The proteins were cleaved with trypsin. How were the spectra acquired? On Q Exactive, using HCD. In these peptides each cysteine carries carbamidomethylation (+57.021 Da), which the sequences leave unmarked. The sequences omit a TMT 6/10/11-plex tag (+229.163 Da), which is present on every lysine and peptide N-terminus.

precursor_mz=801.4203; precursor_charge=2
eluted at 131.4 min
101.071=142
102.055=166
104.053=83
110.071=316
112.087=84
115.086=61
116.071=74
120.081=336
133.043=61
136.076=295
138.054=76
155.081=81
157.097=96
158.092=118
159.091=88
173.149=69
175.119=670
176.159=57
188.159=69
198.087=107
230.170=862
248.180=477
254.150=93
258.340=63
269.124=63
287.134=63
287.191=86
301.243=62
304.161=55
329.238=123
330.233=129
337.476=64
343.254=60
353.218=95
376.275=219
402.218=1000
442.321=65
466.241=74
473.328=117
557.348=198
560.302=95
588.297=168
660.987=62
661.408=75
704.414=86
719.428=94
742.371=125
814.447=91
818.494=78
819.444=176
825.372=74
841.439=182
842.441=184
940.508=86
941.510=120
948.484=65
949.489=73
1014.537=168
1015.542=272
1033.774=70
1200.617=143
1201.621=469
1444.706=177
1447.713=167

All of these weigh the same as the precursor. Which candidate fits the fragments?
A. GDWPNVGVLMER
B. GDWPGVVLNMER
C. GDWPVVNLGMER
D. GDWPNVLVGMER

Answer B: GDWPGVVLNMER.

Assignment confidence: firm
Assigned peaks:
* 102.055 = imm(E)
* 104.053 = imm(M)
* 112.087 = imm(R-NH3)
* 158.092 = y1-NH3
* 159.091 = imm(W)
* 175.119 = y1
* 230.170 = whole tag
* 254.150 = internal PGV
* 287.134 = y2-NH3
* 287.191 = b1
* 304.161 = y2
* 353.218 = internal PGVV
* 402.218 = b2
* 560.302 = a3
* 588.297 = b3
* 742.371 = b5
* 841.439 = b6
* 842.441 = b6+i
* 940.508 = b7
* 1014.537 = y9
* 1200.617 = y10